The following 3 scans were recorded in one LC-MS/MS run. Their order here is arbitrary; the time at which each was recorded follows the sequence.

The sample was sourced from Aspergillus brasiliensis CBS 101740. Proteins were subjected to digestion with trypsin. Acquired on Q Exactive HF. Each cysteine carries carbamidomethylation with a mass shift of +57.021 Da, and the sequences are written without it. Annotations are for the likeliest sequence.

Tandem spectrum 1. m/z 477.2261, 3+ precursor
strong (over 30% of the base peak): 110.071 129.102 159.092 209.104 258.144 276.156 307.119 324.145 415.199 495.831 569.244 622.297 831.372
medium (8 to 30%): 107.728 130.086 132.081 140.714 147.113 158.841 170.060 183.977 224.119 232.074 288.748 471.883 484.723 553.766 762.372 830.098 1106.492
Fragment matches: 110.071 Imm-H, 129.102 y1-H2O, 130.086 y1-NH3, 147.113 y1, 159.092 Imm-W, 209.104 int(HA), 232.074 int(AC), 258.144 y2-H2O, 276.156 y2, 324.145 b2, 415.199 y10^3, 553.766 y9^2, 569.244 b9-NH3^2, 622.297 y10^2, 762.372 y6
Best hit: WHACISQRDEK
Estimated confidence: confident, 99%
Also possible: none
Retention time: 10.3 min

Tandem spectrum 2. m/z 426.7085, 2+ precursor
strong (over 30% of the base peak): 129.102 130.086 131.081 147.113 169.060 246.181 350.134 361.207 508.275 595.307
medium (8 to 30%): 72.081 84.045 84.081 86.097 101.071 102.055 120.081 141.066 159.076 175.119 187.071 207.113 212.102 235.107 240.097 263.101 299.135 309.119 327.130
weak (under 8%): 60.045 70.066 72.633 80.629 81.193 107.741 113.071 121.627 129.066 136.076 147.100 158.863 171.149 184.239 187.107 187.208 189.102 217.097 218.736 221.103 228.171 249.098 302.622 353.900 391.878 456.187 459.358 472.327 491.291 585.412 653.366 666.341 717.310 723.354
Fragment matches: 60.045 Imm-S, 72.081 Imm-V, 84.045 Imm-E-H2O, 84.081 Imm-K-NH3, 101.071 int(GA-CO), 102.055 a1, 120.081 Imm-F, 129.066 int(GA), 129.102 y1-H2O, 130.086 y1-NH3, 147.113 y1, 159.076 a2, 169.060 b2-H2O, 187.071 b2, 207.113 int(SF-CO), 217.097 int(SF-H2O), 228.171 y2-H2O, 235.107 int(SF), 240.097 b3-H2O, 246.181 y2, 263.101 int(FD), 327.130 b4-H2O, 350.134 int(SFD), 361.207 y3, 508.275 y4, 595.307 y5, 666.341 y6
Best hit: EGASFDVK
Estimated confidence: confident, 99%
Also possible: none
Retention time: 20.8 min

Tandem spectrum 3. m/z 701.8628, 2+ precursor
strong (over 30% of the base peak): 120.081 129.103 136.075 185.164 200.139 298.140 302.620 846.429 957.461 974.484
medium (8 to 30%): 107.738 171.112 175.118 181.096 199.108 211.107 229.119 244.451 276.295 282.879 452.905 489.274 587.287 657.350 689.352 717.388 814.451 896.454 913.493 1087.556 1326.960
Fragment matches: 175.118 y1, 211.107 b2-H2O, 229.119 b2, 298.140 b3-H2O, 489.274 y4, 587.287 y5-NH3, 717.388 y6, 846.429 y7, 957.461 y8-NH3, 974.484 y8, 1087.556 y9
Best hit: (+42.01)-SVSIQELDNTVR
Estimated confidence: confident, 99%
Also possible: none
Retention time: 72.8 min